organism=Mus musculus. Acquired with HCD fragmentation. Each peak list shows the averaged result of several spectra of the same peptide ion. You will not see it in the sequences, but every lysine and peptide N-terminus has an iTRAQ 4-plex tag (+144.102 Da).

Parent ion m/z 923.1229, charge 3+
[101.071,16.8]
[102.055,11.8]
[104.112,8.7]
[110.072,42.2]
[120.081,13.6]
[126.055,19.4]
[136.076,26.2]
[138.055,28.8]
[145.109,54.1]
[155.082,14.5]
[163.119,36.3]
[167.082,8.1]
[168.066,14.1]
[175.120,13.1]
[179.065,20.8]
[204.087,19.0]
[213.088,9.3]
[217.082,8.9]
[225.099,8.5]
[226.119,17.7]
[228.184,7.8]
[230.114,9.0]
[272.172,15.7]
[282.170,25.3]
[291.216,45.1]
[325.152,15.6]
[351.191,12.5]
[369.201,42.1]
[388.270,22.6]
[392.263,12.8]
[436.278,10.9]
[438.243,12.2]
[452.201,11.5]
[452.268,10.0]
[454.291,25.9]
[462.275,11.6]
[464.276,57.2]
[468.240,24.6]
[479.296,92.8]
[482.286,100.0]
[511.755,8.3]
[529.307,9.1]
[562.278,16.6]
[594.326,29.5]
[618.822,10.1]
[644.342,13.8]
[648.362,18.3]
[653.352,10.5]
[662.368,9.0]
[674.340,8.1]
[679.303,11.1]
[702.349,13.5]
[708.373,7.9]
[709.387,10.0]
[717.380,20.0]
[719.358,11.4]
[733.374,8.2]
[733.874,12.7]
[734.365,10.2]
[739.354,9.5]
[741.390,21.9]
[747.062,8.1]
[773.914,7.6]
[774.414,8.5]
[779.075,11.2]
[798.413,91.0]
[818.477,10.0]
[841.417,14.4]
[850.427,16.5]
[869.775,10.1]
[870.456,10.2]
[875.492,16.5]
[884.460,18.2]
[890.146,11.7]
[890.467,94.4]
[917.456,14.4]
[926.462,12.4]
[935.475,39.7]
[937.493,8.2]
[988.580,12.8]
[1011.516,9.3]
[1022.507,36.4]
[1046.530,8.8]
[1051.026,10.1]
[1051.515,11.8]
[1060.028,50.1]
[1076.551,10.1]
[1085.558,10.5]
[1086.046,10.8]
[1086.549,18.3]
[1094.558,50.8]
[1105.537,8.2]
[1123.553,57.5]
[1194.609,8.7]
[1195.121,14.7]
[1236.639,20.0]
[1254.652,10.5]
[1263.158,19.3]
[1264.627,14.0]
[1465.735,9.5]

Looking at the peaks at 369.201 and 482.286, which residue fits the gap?
The separation is 113.085, consistent with leucine or isoleucine (L/I) at residue mass 113.084.

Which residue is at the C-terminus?
Lysine [K].

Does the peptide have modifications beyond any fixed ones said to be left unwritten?
Yes, it is modified: phosphorylation on S5.

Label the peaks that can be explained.
482.29 b3
890.47 p-H3PO4+++
479.30 y3
798.41 y6
1123.55 y9
464.28 b3-H2O
145.11 cleaved tag
1094.56 y20-H3PO4++
291.22 y1
110.07 Imm-H
369.20 b2
935.48 y7
1022.51 y8
594.33 y4
454.29 a3
282.17 b1
468.24 y7++
741.39 y5
1236.64 y10
717.38 b13-H3PO4++
648.36 b5-H3PO4
1086.55 b9
101.07 Imm-Q
562.28 y9++
875.49 b8-H3PO4
1195.12 y22-H3PO4++ isotope
917.46 p-NH3+++
841.42 y14++
120.08 Imm-F
392.26 y2
988.58 b9-H3PO4
733.87 y12++ isotope
351.19 b2-H2O
926.46 y16++
438.24 b8-H3PO4++
102.06 Imm-E
462.28 y3-NH3
653.35 b12-H3PO4++
734.37 y12++ 2nd isotope
618.82 y10++
1465.74 y12
1011.52 y18++
230.11 int. TQ
217.08 int. SE
1194.61 y22-H3PO4++
225.10 int. SH
774.41 b14-H3PO4++ isotope
511.76 y8++
1105.54 y9-H2O
733.37 y12++
674.34 y11-NH3++
773.91 b14-H3PO4++

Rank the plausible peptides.
HSLPS[Phospho]GLGLSETQITSHGFDSTK - very strong